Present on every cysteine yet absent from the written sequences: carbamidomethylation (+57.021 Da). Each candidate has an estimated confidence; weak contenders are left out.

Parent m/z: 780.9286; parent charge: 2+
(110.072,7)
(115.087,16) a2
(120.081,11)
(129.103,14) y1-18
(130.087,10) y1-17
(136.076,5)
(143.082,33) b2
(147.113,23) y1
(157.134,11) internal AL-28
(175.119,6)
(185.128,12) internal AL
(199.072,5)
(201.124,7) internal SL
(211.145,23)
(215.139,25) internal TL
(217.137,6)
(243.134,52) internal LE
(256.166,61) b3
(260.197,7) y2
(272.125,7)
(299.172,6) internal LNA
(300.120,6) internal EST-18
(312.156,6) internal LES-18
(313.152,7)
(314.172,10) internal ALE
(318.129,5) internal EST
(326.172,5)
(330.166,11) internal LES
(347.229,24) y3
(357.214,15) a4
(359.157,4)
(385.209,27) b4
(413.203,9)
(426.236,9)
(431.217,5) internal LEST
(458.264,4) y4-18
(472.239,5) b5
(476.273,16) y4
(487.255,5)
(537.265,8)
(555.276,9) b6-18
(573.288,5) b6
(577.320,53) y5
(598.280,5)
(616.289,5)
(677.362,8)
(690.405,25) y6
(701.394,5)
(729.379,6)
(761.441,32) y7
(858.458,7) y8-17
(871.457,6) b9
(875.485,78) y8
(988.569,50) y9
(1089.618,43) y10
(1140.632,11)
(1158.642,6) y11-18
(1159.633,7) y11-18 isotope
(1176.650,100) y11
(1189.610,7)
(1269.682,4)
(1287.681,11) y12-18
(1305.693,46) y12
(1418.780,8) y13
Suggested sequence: AALESTLNAITESLK
P(correct): 99%
Precursor mass error: +1.3 ppm; Share of listed intensity explained: 84%; Bonds covered: 13 of 14; Protein: DNA-binding protein HU-alpha (hupA, A0A6L9JV78); Residues: 23-37; Organism: Photorhabdus laumondii; Order taken from the database: none

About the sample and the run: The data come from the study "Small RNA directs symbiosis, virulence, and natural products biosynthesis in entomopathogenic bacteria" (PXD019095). Organism: Photorhabdus laumondii. Digestion: trypsin. The experiment used Q Exactive as its mass spectrometer.